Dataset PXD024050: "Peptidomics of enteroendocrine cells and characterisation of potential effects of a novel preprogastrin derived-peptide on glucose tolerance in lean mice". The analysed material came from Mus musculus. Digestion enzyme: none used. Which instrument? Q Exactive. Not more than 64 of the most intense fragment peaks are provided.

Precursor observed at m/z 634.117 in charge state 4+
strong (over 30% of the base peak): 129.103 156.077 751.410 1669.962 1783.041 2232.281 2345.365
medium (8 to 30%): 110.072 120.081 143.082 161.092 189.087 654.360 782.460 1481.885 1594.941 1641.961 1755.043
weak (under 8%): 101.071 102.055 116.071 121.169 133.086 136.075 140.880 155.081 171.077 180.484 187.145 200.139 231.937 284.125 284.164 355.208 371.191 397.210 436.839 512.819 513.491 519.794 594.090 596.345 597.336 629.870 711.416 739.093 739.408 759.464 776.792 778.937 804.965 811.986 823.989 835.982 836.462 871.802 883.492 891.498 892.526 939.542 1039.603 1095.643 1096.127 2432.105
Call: STITSREIQTAVRLLLPGELAKH, probable, 90%
Modifications: none
Chemical formula: C111H193N33O34
Share of listed intensity explained: 75%
Bond coverage: 10 of 22
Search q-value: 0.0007
Stretches of unproven order: S1-T2, T4-Q9, T10-L14, E19-L20, A21-K22
Fragment ions: 101.07 [imm Q]; 102.06 [imm E]; 110.07 [imm H]; 155.08 [int(PG)]; 156.08 [y1]; 161.09 [a2]; 171.08 [b2-H2O]; 189.09 [b2]; 200.14 [int(AK)]; 284.13 [int(PGE)]; 284.16 [b3-H2O]; 355.21 [y3]; 371.19 [int(EIQ)]; 397.21 [int(LPGE)]; 597.34 [y5]; 654.36 [y6]; 751.41 [y7]; 759.46 [y14^2]; 778.94 [b14^2]; 782.46 [y21^3]; 1641.96 [a15]; 1669.96 [b15]; 1755.04 [a16]; 1783.04 [b16]; 2232.28 [y20]; 2345.37 [y21]